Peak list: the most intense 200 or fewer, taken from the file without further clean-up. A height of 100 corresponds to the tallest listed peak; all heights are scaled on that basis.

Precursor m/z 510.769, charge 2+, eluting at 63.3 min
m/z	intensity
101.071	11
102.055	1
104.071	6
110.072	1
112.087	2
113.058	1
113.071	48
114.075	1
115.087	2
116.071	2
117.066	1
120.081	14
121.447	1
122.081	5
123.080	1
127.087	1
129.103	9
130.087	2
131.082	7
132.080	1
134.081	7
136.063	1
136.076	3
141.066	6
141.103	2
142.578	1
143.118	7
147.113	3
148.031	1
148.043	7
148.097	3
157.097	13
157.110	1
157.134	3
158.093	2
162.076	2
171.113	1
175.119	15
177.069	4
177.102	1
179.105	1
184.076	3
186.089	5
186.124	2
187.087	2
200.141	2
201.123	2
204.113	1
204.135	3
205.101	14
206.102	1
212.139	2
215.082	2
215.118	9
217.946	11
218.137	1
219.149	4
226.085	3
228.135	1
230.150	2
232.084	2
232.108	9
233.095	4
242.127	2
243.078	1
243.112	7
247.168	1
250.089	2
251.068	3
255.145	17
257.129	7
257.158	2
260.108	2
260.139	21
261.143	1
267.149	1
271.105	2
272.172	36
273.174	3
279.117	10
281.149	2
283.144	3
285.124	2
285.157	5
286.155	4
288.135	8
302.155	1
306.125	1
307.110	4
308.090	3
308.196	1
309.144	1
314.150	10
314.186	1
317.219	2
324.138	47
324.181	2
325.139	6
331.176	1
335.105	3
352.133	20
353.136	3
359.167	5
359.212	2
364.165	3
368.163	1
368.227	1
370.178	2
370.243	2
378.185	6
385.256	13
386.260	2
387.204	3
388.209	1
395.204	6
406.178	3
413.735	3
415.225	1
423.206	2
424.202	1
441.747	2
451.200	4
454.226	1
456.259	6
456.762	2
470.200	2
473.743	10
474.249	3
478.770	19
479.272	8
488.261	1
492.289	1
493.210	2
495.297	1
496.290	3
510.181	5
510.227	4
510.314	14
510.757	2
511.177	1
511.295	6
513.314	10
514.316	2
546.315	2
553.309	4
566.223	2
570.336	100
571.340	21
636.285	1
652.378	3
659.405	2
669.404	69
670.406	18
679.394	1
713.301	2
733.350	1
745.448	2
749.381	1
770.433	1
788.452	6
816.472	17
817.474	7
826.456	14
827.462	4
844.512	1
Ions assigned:
101.071: Imm-Q
112.087: Imm-R-NH3
120.081: Imm-F
129.103: internal-VG-CO
157.097: internal-VG
157.110: y1-H2O
158.093: y1-NH3
175.119: y1
177.069: a1
186.089: internal-GQ
255.145: y2-NH3
257.158: y4^2+
272.172: y2
273.174: y2 isotope
285.157: internal-VGQ
288.135: b2-CH4SO
324.138: a2
325.139: a2 isotope
352.133: b2
353.136: b2 isotope
368.227: y3-NH3
385.256: y3
386.260: y3 isotope
387.204: b3-CH4SO
388.209: b3-CH4SO isotope
423.206: a3
451.200: b3
478.770: parent-CH4SO^2+
479.272: parent-CH4SO^2+ isotope
496.290: y4-NH3
513.314: y4
514.316: y4 isotope
553.309: y5-NH3
570.336: y5
571.340: y5 isotope
636.285: b5
652.378: y6-NH3
669.404: y6
670.406: y6 isotope
816.472: y7
817.474: y7 isotope
Proposed peptide: (cam)-M(ox)FVGQIPR (prob. 0.90)
Molecular formula: C45H73N13O12S; Calculated mass: 1019.5222 Da; Matched intensity: 54%; Species: Homo sapiens; Order not fixed by the main ion series: none

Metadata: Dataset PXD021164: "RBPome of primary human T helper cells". The sample comes from Homo sapiens. Sample details: material: CD4+ T helper cells (TH0 culture); treatment: UV crosslinking; extract: oligo-dT RNA interactome capture eluate, RNase treated. Protease: trypsin. Precursors were fragmented using HCD; instrument: Q Exactive HF.